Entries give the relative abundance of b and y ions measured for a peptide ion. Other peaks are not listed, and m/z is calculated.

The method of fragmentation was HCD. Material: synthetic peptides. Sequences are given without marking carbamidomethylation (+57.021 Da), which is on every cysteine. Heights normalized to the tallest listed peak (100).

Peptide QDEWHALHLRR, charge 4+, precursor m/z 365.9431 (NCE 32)
mz = 175.12 relInt = 58 ann = y1
mz = 222.66 relInt = 3 ann = y3^2
mz = 244.09 relInt = 2 ann = b2
mz = 291.19 relInt = 18 ann = y4^2
mz = 301.52 relInt = 39 ann = y7^3
mz = 331.22 relInt = 3 ann = y2
mz = 347.73 relInt = 24 ann = y5^2
mz = 363.55 relInt = 5 ann = y8^3
mz = 383.25 relInt = 100 ann = y6^2
mz = 444.30 relInt = 5 ann = y3
mz = 444.90 relInt = 1 ann = y10^3
mz = 451.78 relInt = 74 ann = y7^2
mz = 544.81 relInt = 13 ann = y8^2
mz = 581.36 relInt = 5 ann = y4
mz = 694.45 relInt = 3 ann = y5
mz = 765.48 relInt = 3 ann = y6

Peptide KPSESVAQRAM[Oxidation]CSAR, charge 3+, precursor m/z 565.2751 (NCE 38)
mz = 157.10 relInt = 12 ann = b3^2
mz = 175.12 relInt = 30 ann = y1
mz = 226.15 relInt = 26 ann = b2
mz = 246.16 relInt = 5 ann = y2
mz = 333.19 relInt = 8 ann = y3
mz = 442.23 relInt = 2 ann = b4
mz = 493.22 relInt = 8 ann = y4
mz = 498.23 relInt = 3 ann = y8^2
mz = 529.26 relInt = 3 ann = b5
mz = 533.75 relInt = 13 ann = y9^2
mz = 583.28 relInt = 10 ann = y10^2
mz = 626.80 relInt = 33 ann = y11^2
mz = 628.33 relInt = 3 ann = b6
mz = 681.32 relInt = 3 ann = b12^2
mz = 691.32 relInt = 23 ann = y12^2
mz = 711.29 relInt = 7 ann = y6
mz = 734.84 relInt = 82 ann = y13^2
mz = 783.36 relInt = 100 ann = y14^2
mz = 827.43 relInt = 3 ann = b8

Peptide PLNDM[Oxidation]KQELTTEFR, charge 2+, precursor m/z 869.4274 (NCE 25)
mz = 175.12 relInt = 16 ann = y1
mz = 211.14 relInt = 13 ann = b2
mz = 322.19 relInt = 57 ann = y2
mz = 325.19 relInt = 12 ann = b3
mz = 440.21 relInt = 64 ann = b4
mz = 451.23 relInt = 17 ann = y3
mz = 552.28 relInt = 32 ann = y4
mz = 649.82 relInt = 23 ann = y10^2
mz = 653.33 relInt = 32 ann = y5
mz = 715.34 relInt = 35 ann = b6
mz = 764.36 relInt = 100 ann = y12^2
mz = 766.41 relInt = 34 ann = y6
mz = 820.90 relInt = 41 ann = y13^2
mz = 843.40 relInt = 9 ann = b7
mz = 895.45 relInt = 43 ann = y7
mz = 972.45 relInt = 14 ann = b8
mz = 1023.51 relInt = 63 ann = y8
mz = 1085.53 relInt = 14 ann = b9
mz = 1151.61 relInt = 28 ann = y9
mz = 1186.58 relInt = 13 ann = b10
mz = 1298.64 relInt = 61 ann = y10
mz = 1413.67 relInt = 13 ann = y11
mz = 1416.67 relInt = 30 ann = b12
mz = 1527.71 relInt = 14 ann = y12